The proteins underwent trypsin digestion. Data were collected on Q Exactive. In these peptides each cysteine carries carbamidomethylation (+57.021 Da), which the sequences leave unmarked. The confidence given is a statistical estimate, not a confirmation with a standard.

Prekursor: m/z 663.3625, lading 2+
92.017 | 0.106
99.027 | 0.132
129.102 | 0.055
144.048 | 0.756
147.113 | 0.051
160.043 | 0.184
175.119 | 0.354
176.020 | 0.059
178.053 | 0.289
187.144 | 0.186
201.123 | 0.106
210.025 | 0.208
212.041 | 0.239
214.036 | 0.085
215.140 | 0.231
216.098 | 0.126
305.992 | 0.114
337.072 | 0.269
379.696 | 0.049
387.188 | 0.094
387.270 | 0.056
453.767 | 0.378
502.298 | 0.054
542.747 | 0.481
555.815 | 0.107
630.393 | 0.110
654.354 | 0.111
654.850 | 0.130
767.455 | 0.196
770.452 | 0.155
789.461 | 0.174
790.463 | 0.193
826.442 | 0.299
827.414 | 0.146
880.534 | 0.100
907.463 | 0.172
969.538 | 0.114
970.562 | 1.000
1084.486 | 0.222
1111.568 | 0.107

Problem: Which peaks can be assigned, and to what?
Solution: 175.119 is y1, 216.098 is b2, 387.270 is y3, 502.298 is y4, 555.815 is y9²⁺, 630.393 is y5, 654.354 is parent-H2O²⁺, 654.850 is parent-NH3²⁺, 767.455 is y6, 880.534 is y7

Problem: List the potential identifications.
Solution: TNTELHKDLVR
Reliability: confident

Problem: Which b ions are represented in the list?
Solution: b2.